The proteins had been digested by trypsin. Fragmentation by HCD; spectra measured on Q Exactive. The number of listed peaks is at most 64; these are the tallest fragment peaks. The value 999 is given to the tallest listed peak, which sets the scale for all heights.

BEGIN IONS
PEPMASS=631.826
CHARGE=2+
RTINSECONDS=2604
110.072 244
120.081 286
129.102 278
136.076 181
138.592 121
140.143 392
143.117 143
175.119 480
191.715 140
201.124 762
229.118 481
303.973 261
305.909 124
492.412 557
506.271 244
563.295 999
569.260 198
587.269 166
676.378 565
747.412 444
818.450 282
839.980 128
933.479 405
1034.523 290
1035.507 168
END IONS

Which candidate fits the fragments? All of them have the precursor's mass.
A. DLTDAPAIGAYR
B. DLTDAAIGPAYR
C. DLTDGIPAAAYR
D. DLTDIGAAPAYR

Choose B, DLTDAAIGPAYR.

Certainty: 99%
What each peak is: imm(Y) (136.076); y1 (175.119); a2 (201.124); b2 (229.118); y4 (506.271); y5 (563.295); b6-H2O (569.260); b6 (587.269); y6 (676.378); y7 (747.412); y8 (818.450); y9 (933.479); y10 (1034.523)